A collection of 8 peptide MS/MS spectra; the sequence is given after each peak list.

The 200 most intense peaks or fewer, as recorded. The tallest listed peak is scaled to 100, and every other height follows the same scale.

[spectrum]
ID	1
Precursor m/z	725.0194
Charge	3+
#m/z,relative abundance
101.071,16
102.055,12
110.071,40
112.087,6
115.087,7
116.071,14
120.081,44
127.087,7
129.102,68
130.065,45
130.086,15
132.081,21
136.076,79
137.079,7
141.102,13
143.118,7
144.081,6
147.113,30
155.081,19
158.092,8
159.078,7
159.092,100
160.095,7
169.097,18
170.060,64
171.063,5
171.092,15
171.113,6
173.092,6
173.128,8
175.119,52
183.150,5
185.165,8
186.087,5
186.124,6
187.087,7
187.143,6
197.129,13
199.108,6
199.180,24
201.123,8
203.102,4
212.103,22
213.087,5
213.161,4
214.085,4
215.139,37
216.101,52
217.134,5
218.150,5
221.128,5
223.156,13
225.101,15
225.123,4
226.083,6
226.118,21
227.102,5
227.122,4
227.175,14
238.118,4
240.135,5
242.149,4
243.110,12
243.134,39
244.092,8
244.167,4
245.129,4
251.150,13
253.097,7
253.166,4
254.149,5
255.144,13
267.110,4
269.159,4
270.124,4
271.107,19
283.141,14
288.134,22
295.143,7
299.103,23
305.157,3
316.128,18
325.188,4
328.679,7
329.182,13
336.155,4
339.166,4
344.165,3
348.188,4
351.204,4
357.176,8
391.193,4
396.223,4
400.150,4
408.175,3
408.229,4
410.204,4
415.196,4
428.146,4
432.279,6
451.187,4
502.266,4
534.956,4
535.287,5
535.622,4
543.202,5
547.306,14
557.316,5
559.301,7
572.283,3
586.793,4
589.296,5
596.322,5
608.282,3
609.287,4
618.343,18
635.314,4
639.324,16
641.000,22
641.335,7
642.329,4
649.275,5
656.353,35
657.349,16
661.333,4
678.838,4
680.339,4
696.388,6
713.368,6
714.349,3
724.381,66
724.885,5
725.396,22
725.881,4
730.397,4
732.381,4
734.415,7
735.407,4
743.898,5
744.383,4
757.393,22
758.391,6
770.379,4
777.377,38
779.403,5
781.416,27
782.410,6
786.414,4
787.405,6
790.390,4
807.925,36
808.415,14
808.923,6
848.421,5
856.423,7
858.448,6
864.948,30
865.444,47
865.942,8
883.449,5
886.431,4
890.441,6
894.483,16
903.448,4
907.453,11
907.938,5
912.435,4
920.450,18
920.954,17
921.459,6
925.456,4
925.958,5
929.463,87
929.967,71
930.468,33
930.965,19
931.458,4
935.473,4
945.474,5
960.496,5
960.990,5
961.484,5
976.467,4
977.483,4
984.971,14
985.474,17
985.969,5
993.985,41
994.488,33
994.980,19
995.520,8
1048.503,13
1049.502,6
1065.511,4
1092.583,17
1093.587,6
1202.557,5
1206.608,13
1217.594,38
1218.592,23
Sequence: WEENGALRPAYETPPTWR
Probability: 99%
Annotated peaks: 102.055 = E immonium, 112.087 = R-NH3 immonium, 136.076 = Y immonium, 137.079 = Y immonium isotope, 158.092 = y1-NH3, 159.092 = W immonium, 160.095 = W immonium isotope, 175.119 = y1, 242.149 = int(GAL), 243.110 = int(NGA), 288.134 = a2, 316.128 = b2, 328.679 = y5^2+, 344.165 = y2-NH3, 559.301 = y4, 635.314 = b11-H2O^2+, 639.324 = y5-NH3, 656.353 = y5, 678.838 = y11-NH3^2+, 743.898 = y12^2+, 757.393 = y6, 758.391 = y6 isotope, 779.403 = y13^2+, 807.925 = y14^2+, 856.423 = b15^2+, 864.948 = y15^2+, 865.444 = y15^2+ isotope, 865.942 = y15^2+ 2nd isotope, 886.431 = y7, 920.450 = y16-H2O^2+, 920.954 = y16-H2O^2+ isotope, 921.459 = y16-H2O^2+ 2nd isotope, 929.463 = y16^2+, 929.967 = y16^2+ isotope, 930.468 = y16^2+ 2nd isotope, 930.965 = y16^2+ 3rd isotope, 984.971 = y17-H2O^2+, 985.474 = y17-H2O^2+ isotope, 985.969 = y17-H2O^2+ 2nd isotope, 993.985 = y17^2+, 994.488 = y17^2+ isotope, 1217.594 = y10, 1218.592 = y10 isotope

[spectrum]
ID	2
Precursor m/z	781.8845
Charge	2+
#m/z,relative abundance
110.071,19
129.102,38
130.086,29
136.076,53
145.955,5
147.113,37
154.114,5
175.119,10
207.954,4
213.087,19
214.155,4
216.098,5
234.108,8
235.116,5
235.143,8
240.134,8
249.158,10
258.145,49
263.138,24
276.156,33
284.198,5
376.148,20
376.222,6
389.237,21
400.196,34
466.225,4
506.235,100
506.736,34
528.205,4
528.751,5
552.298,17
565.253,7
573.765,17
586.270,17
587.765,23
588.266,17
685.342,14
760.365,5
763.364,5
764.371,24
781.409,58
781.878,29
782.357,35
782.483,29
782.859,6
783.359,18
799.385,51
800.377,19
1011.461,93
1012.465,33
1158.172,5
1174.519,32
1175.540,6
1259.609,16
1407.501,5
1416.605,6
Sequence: HRYEVNPDYIEK
Probability: 99%
Annotated peaks: 110.071 = H immonium, 129.102 = y1-H2O, 130.086 = y1-NH3, 136.076 = Y immonium, 147.113 = y1, 213.087 = int(PD), 258.145 = y2-H2O, 276.156 = y2, 376.148 = int(PDY), 389.237 = y3, 400.196 = b6^2+, 506.235 = b8^2+, 506.736 = b8^2+ isotope, 552.298 = y4, 586.270 = b4, 587.765 = b9^2+, 588.266 = b9^2+ isotope, 685.342 = b5, 764.371 = y6, 781.878 = precursor^2+, 799.385 = b6, 1011.461 = b8, 1012.465 = b8 isotope, 1174.519 = b9

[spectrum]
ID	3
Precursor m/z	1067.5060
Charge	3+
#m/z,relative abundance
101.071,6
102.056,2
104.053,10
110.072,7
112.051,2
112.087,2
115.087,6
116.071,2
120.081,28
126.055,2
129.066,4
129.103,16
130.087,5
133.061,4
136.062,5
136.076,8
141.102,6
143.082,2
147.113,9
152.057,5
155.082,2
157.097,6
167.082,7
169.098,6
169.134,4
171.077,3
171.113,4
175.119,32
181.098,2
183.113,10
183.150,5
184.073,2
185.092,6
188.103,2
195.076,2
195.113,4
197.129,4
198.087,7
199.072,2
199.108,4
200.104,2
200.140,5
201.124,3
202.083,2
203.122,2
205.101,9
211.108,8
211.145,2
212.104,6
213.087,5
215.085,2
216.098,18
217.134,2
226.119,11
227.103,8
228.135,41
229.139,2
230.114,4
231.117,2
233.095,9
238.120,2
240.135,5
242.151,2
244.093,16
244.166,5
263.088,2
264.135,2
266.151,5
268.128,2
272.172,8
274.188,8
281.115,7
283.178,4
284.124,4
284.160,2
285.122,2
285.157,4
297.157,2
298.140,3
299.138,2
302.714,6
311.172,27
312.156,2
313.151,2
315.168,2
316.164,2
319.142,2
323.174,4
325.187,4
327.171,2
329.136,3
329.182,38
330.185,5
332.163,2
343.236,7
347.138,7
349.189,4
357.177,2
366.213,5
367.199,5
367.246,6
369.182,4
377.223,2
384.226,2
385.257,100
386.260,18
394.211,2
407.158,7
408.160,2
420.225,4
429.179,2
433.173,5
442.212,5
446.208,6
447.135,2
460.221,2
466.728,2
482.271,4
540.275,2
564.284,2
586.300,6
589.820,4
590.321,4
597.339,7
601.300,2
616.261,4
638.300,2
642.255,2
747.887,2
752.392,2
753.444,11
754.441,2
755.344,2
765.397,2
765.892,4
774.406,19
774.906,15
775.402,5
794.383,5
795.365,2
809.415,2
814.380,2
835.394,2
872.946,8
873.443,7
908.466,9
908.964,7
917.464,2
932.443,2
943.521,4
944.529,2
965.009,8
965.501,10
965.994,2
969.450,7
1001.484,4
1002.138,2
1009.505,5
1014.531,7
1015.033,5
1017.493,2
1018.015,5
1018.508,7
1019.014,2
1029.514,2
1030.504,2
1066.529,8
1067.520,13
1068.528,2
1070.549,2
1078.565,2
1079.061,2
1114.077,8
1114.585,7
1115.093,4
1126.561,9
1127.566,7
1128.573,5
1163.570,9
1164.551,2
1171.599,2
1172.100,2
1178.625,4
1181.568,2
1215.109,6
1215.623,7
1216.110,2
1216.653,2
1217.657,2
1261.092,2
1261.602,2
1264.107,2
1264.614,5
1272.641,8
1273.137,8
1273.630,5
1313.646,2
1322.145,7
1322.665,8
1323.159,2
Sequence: INTMVDSDAQVLAGAS[+79.9663]PGNTPVNDRPDPLR
Probability: 98%
Annotated peaks: 101.071 = Q immonium, 104.053 = M immonium, 112.087 = R-NH3 immonium, 129.066 = int(AG), 155.082 = int(PG), 169.134 = int(PV-CO), 171.113 = int(TP-CO), 175.119 = y1, 181.098 = int(TP-H2O), 183.150 = int(PL-CO), 185.092 = int(PD-CO), 188.103 = int(NT-CO), 197.129 = int(PV), 198.087 = int(NT-H2O), 199.108 = int(TP), 200.104 = int(AQ), 200.140 = a2, 203.122 = int(MV-CO), 205.101 = int(TM-CO), 211.108 = b2-NH3, 211.145 = int(PL), 213.087 = int(PD), 215.085 = int(TM-H2O), 216.098 = int(NT), 228.135 = b2, 229.139 = b2 isotope, 231.117 = int(MV), 233.095 = int(TM), 242.151 = int(LAG), 311.172 = b3-H2O, 312.156 = b3-NH3, 313.151 = int(NTP), 329.182 = b3, 330.185 = b3 isotope, 332.163 = int(TMV), 347.138 = int(NTM), 367.246 = y3-H2O, 377.223 = y6^2+, 385.257 = y3, 386.260 = y3 isotope, 433.173 = int(MVDS), 442.212 = b4-H2O, 446.208 = int(NTMV), 460.221 = b4, 482.271 = y4-H2O, 589.820 = y10^2+, 590.321 = y10^2+ isotope, 597.339 = y5, 753.444 = y6, 754.441 = y6 isotope, 765.397 = y14-H2O^2+, 765.892 = y14-NH3^2+, 774.406 = y14^2+, 774.906 = y14^2+ isotope, 775.402 = y14^2+ 2nd isotope, 872.946 = y17-H3PO4^2+, 873.443 = y17-H3PO4^2+ isotope, 908.466 = y18-H3PO4^2+, 908.964 = y18-H3PO4^2+ isotope, 965.009 = y19-H3PO4^2+, 1014.531 = y20-H3PO4^2+, 1015.033 = y20-H3PO4^2+ isotope, 1078.565 = y21-H3PO4^2+, 1079.061 = y21-H3PO4^2+ isotope, 1114.077 = y22-H3PO4^2+, 1114.585 = y22-H3PO4^2+ isotope, 1115.093 = y22-H3PO4^2+ 2nd isotope, 1171.599 = y23-H3PO4^2+, 1172.100 = y23-H3PO4^2+ isotope, 1178.625 = y10, 1215.109 = y24-H3PO4^2+, 1264.107 = y24^2+, 1264.614 = y24^2+ isotope, 1272.641 = y25-H3PO4^2+, 1273.137 = y25-H3PO4^2+ isotope, 1273.630 = y25-H3PO4^2+ 2nd isotope, 1322.145 = y26-H3PO4^2+

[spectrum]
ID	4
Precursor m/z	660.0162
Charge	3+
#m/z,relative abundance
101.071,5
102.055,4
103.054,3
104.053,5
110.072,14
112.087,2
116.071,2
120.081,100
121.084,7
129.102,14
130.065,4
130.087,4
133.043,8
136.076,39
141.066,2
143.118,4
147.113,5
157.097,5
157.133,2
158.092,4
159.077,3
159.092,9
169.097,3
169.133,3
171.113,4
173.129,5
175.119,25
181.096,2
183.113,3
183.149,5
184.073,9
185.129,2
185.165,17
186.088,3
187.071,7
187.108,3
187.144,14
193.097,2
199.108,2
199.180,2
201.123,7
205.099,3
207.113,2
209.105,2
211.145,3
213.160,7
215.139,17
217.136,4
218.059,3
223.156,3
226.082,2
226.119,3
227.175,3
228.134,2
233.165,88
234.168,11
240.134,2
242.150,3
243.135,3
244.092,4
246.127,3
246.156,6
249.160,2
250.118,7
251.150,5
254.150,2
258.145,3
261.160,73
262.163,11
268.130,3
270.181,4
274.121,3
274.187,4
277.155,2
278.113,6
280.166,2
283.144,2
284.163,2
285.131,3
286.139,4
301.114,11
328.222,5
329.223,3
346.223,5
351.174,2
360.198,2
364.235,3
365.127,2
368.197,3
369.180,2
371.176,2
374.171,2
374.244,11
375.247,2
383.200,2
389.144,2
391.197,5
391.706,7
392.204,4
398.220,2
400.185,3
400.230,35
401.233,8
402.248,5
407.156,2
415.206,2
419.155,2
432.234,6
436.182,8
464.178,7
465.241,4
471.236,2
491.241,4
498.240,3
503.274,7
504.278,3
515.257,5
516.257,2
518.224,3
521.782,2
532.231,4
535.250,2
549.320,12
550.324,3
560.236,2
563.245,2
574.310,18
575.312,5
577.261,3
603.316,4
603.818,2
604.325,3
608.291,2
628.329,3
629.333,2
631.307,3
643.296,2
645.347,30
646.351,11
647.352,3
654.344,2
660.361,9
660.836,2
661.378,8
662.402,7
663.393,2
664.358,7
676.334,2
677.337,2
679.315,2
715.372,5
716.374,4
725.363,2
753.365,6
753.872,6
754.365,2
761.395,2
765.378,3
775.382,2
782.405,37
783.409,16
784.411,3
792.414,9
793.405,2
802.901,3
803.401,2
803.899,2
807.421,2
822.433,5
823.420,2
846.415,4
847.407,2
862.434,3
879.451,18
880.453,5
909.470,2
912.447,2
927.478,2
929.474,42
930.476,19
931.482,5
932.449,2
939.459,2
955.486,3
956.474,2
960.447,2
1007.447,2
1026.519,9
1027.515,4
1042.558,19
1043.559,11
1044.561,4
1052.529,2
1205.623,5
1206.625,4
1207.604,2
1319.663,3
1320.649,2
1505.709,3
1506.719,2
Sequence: IFLVGENYLFHAAAWAR
Probability: 99%
Annotated peaks: 102.055 = E immonium, 110.072 = H immonium, 112.087 = R-NH3 immonium, 120.081 = F immonium, 121.084 = F immonium isotope, 129.102 = int(VG-CO), 136.076 = Y immonium, 157.097 = int(VG), 158.092 = y1-NH3, 159.077 = int(GE-CO), 159.092 = W immonium, 175.119 = y1, 185.165 = int(LV-CO), 187.071 = int(GE), 209.105 = int(HA), 213.160 = int(LV), 226.082 = int(EN-H2O), 233.165 = a2, 234.168 = a2 isotope, 244.092 = int(EN), 246.156 = y2, 249.160 = int(YL-CO), 250.118 = int(NY-CO), 261.160 = b2, 262.163 = b2 isotope, 268.130 = int(VGE-H2O), 270.181 = int(LVG), 277.155 = int(YL), 278.113 = int(NY), 286.139 = int(VGE), 301.114 = int(GEN), 374.244 = b3, 375.247 = b3 isotope, 389.144 = int(ENY-H2O), 391.197 = int(NYL), 391.706 = y7^2+, 392.204 = y7^2+ isotope, 398.220 = int(LFH), 400.185 = int(VGEN), 407.156 = int(ENY), 415.206 = y3-NH3, 432.234 = y3, 464.178 = int(GENY), 465.241 = y8^2+, 503.274 = y4, 504.278 = y4 isotope, 521.782 = y9^2+, 574.310 = y5, 575.312 = y5 isotope, 603.316 = y10^2+, 603.818 = y10^2+ isotope, 604.325 = y10^2+ 2nd isotope, 645.347 = y6, 646.351 = y6 isotope, 647.352 = y6 2nd isotope, 654.344 = precursor-NH3^3+, 753.365 = y13^2+, 753.872 = y13^2+ isotope, 765.378 = y7-NH3, 782.405 = y7, 783.409 = y7 isotope, 784.411 = y7 2nd isotope, 802.901 = y14^2+, 803.401 = y14^2+ isotope, 803.899 = y14^2+ 2nd isotope, 912.447 = y8-NH3, 929.474 = y8, 930.476 = y8 isotope, 931.482 = y8 2nd isotope, 1042.558 = y9, 1043.559 = y9 isotope, 1044.561 = y9 2nd isotope, 1205.623 = y10, 1206.625 = y10 isotope, 1319.663 = y11

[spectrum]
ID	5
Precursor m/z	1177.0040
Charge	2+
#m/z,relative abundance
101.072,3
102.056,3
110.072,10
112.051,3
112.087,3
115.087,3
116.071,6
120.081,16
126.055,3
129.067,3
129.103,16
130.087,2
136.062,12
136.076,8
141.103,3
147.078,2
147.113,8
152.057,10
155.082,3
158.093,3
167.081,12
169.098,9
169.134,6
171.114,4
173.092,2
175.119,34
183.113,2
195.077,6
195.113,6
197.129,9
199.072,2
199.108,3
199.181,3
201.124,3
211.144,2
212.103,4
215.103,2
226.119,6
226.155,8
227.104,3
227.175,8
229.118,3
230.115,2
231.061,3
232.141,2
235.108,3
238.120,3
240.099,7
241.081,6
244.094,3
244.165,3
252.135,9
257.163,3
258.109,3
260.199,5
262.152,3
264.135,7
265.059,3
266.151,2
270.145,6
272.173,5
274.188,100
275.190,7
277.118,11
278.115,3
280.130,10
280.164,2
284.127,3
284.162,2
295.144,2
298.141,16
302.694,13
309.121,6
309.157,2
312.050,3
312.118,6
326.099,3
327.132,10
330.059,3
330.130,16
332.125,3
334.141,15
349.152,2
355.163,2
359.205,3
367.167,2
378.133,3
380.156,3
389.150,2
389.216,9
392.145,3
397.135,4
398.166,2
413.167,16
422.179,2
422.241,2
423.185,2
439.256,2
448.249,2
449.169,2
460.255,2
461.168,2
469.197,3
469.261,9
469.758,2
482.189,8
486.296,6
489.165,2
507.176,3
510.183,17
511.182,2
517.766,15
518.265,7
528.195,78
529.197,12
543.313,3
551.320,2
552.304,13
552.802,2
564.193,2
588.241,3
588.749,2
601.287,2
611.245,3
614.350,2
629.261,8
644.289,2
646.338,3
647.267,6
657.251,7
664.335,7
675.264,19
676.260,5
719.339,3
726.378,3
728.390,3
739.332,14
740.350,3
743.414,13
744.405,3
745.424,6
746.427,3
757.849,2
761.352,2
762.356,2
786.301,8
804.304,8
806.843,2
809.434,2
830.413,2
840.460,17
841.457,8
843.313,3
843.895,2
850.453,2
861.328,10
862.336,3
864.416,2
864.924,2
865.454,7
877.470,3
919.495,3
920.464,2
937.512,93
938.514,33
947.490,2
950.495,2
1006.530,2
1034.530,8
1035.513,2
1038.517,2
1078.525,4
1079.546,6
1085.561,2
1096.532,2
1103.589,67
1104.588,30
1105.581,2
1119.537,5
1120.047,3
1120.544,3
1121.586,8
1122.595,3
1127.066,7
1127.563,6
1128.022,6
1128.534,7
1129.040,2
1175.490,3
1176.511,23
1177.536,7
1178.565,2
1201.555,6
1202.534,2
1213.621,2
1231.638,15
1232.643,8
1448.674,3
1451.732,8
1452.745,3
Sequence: [-17.0265]-QSVDDFEGYGAPS[+79.9663]PPPKEDVR
Probability: 99%
Annotated peaks: 101.072 = Q immonium, 102.056 = E immonium, 112.087 = R-NH3 immonium, 120.081 = F immonium, 129.067 = int(GA), 136.076 = Y immonium, 141.103 = int(AP-CO), 158.093 = y1-NH3, 169.098 = int(AP), 175.119 = y1, 195.113 = int(PP), 199.072 = b2, 215.103 = int(VD), 226.119 = int(GAP), 226.155 = int(PK), 231.061 = int(DD), 257.163 = y2-NH3, 265.059 = int(PS[+79.9663]), 270.145 = a3, 274.188 = y2, 275.190 = y2 isotope, 277.118 = int(FE), 278.115 = int(GYG), 280.130 = b3-H2O, 298.141 = b3, 330.130 = int(VDD), 334.141 = int(FEG), 349.152 = int(GYGA), 378.133 = int(DDF), 389.216 = y3, 392.145 = int(DFE), 413.167 = b4, 449.169 = int(DFEG), 507.176 = int(DDFE), 510.183 = b5-H2O, 511.182 = b5-H2O isotope, 528.195 = b5, 529.197 = b5 isotope, 601.287 = y10^2+, 647.267 = a6, 657.251 = b6-H2O, 664.335 = int(PPPKED), 675.264 = b6, 726.378 = y6-NH3, 743.414 = y6, 786.301 = b7-H2O, 804.304 = b7, 840.460 = y7, 841.457 = y7 isotope, 843.313 = b8-H2O, 861.328 = b8, 862.336 = b8 isotope, 864.416 = y16-H3PO4^2+, 864.924 = y16-H3PO4^2+ isotope, 919.495 = y8-H2O, 937.512 = y8, 938.514 = y8 isotope, 1006.530 = y9-H3PO4, 1103.589 = y10-H3PO4, 1104.588 = y10-H3PO4 isotope, 1128.022 = precursor-H3PO4^2+, 1201.555 = y10, 1231.638 = y12-H3PO4, 1232.643 = y12-H3PO4 isotope, 1451.732 = y14-H3PO4, 1452.745 = y14-H3PO4 isotope

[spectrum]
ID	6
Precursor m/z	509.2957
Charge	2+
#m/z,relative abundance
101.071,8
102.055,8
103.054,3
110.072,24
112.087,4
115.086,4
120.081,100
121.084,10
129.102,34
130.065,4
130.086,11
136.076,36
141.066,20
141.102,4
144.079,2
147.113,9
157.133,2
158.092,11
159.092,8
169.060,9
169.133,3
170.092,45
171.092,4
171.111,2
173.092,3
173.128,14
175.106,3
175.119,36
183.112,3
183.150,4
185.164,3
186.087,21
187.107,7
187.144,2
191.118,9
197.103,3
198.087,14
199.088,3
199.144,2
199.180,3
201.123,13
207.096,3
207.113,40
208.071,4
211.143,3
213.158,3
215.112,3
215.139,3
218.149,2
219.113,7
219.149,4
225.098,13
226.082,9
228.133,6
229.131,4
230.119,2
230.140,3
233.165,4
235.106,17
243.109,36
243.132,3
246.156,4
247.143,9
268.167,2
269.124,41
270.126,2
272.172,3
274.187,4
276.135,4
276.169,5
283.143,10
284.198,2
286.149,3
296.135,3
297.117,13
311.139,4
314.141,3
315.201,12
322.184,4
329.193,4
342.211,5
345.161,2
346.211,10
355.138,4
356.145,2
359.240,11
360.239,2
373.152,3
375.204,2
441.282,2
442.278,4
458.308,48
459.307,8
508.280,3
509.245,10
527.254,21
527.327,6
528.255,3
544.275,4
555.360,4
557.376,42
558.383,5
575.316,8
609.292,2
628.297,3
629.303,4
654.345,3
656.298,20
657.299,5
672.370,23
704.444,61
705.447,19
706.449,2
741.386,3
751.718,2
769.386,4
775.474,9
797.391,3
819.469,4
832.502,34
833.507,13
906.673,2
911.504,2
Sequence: ANGAFVVLAR
Probability: 99%
Annotated peaks: 112.087 = R-NH3 immonium, 120.081 = F immonium, 121.084 = F immonium isotope, 158.092 = a2, 169.060 = b2-NH3, 175.119 = y1, 185.164 = int(VL-CO), 186.087 = b2, 191.118 = int(AF-CO), 199.144 = int(VV), 213.158 = int(VL), 215.112 = a3, 219.113 = int(AF), 219.149 = int(FV-CO), 225.098 = b3-H2O, 226.082 = b3-NH3, 229.131 = y2-NH3, 243.109 = b3, 246.156 = y2, 247.143 = int(FV), 276.135 = int(GAF), 284.198 = int(VLA), 296.135 = b4-H2O, 297.117 = b4-NH3, 342.211 = y3-NH3, 346.211 = int(FVV), 359.240 = y3, 375.204 = int(GAFV), 441.282 = y4-NH3, 458.308 = y4, 459.307 = y4 isotope, 557.376 = y5, 558.383 = y5 isotope, 704.444 = y6, 705.447 = y6 isotope, 706.449 = y6 2nd isotope, 775.474 = y7, 832.502 = y8, 833.507 = y8 isotope

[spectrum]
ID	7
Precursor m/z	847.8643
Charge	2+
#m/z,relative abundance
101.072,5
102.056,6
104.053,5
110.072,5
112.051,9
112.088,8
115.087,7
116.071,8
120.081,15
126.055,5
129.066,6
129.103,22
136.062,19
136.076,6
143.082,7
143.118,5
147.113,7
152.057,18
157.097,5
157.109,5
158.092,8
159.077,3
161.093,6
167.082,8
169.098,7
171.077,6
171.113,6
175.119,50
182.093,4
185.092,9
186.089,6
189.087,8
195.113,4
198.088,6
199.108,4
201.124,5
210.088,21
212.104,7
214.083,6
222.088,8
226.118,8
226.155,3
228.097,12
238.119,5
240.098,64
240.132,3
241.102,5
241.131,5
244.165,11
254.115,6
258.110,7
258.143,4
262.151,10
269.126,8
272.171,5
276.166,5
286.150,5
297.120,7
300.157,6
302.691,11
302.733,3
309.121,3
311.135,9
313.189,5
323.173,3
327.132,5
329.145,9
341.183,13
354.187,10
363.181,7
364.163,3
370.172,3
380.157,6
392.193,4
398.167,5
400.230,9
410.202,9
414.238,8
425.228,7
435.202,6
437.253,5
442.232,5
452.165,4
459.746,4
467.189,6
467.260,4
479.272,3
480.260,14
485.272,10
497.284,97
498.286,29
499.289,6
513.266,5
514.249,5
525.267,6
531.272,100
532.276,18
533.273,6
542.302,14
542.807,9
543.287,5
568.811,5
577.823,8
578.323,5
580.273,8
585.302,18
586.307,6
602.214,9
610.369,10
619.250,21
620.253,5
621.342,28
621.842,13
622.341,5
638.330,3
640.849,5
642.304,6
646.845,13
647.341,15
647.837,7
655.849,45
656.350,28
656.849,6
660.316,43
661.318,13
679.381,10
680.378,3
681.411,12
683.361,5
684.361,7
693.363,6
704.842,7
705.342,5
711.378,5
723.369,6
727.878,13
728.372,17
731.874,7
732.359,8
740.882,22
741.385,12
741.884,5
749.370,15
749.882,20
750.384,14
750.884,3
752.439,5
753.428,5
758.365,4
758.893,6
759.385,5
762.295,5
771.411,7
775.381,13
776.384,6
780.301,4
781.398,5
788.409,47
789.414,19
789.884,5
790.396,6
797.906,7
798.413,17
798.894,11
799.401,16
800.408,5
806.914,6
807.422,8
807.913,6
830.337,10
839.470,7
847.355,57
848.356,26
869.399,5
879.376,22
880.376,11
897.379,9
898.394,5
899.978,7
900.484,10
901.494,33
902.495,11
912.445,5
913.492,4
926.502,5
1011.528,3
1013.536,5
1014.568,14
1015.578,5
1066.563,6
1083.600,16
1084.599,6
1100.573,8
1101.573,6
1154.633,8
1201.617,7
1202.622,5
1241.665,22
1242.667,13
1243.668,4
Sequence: STS[+79.9663]SAS[+79.9663]LLKEPAGMR
Probability: 95%
Annotated peaks: 102.056 = E immonium, 104.053 = M immonium, 112.088 = R-NH3 immonium, 157.109 = y1-H2O, 158.092 = y1-NH3, 161.093 = a2, 171.077 = b2-H2O, 175.119 = y1, 189.087 = b2, 226.118 = int(PAG), 258.110 = b3-H3PO4, 363.181 = y3, 514.249 = y5-NH3, 531.272 = y5, 532.276 = y5 isotope, 542.302 = y10-H3PO4^2+, 542.807 = y10-H3PO4^2+ isotope, 577.823 = y11-H3PO4^2+, 578.323 = y11-H3PO4^2+ isotope, 621.342 = y12-H3PO4^2+, 621.842 = y12-H3PO4^2+ isotope, 622.341 = y12-H3PO4^2+ 2nd isotope, 642.304 = y6-H2O, 660.316 = y6, 661.318 = y6 isotope, 704.842 = y13-H3PO4^2+, 705.342 = y13-H3PO4^2+ isotope, 788.409 = y7, 789.414 = y7 isotope, 901.494 = y8, 902.495 = y8 isotope, 1014.568 = y9, 1015.578 = y9 isotope, 1083.600 = y10-H3PO4, 1084.599 = y10-H3PO4 isotope, 1154.633 = y11-H3PO4, 1241.665 = y12-H3PO4, 1242.667 = y12-H3PO4 isotope, 1243.668 = y12-H3PO4 2nd isotope

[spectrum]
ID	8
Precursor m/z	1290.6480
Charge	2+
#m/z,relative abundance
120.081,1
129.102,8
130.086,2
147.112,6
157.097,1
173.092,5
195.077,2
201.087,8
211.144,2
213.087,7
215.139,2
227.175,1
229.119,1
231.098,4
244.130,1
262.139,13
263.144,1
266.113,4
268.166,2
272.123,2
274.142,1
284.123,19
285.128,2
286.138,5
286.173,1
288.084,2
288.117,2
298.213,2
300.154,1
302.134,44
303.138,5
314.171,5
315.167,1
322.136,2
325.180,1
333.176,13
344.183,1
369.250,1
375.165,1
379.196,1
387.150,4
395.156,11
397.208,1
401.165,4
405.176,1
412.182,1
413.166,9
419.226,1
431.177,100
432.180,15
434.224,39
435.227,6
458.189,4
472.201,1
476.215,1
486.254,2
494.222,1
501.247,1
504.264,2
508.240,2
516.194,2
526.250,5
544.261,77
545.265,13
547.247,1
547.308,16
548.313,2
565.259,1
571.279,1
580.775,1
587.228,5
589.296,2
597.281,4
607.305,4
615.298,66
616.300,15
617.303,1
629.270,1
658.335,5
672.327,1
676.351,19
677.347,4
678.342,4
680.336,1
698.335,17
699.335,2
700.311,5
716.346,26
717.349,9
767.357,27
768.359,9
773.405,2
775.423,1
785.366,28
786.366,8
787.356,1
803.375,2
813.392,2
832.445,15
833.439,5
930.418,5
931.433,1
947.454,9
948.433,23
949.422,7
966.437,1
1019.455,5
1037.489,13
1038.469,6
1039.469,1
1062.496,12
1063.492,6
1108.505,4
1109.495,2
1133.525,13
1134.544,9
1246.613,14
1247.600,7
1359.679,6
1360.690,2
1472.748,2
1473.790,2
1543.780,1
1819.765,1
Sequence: [+42.0106]-STAELATSYAALILADDGVEITADK
Probability: 99%
Annotated peaks: 129.102 = y1-H2O, 130.086 = y1-NH3, 147.112 = y1, 157.097 = int(GV), 173.092 = int(TA), 201.087 = int(AE), 213.087 = b2-H2O, 215.139 = int(IT), 227.175 = int(LI), 229.119 = int(VE), 231.098 = b2, 244.130 = y2-H2O, 262.139 = y2, 263.144 = y2 isotope, 272.123 = int(DGV), 274.142 = a3, 284.123 = b3-H2O, 285.128 = b3-H2O isotope, 286.138 = int(GVE), 288.084 = int(DDG), 288.117 = int(TAD), 298.213 = int(ALI), 300.154 = int(LAD), 302.134 = b3, 303.138 = b3 isotope, 314.171 = int(AEL), 315.167 = y3-H2O, 333.176 = y3, 344.183 = int(EIT), 369.250 = int(AALI), 387.150 = int(DDGV), 401.165 = int(DGVE), 413.166 = b4-H2O, 419.226 = int(YAAL), 431.177 = b4, 432.180 = b4 isotope, 434.224 = y4, 435.227 = y4 isotope, 526.250 = b5-H2O, 544.261 = b5, 545.265 = b5 isotope, 547.308 = y5, 548.313 = y5 isotope, 597.281 = b6-H2O, 615.298 = b6, 616.300 = b6 isotope, 617.303 = b6 2nd isotope, 658.335 = y6-H2O, 676.351 = y6, 698.335 = b7-H2O, 699.335 = b7-H2O isotope, 716.346 = b7, 717.349 = b7 isotope, 775.423 = y7, 785.366 = b8-H2O, 786.366 = b8-H2O isotope, 803.375 = b8, 832.445 = y8, 947.454 = y9, 948.433 = b9-H2O, 966.437 = b9, 1019.455 = b10-H2O, 1037.489 = b10, 1062.496 = y10, 1063.492 = y10 isotope, 1108.505 = b11, 1133.525 = y11, 1246.613 = y12

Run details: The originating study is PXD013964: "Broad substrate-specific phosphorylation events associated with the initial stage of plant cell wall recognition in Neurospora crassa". Organism of origin: Neurospora crassa. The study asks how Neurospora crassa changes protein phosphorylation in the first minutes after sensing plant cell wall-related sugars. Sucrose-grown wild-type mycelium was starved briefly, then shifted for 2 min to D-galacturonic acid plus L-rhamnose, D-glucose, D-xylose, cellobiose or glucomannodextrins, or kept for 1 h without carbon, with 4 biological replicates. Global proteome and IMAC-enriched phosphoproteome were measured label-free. Digestion protease: trypsin. Instrument used: Q Exactive.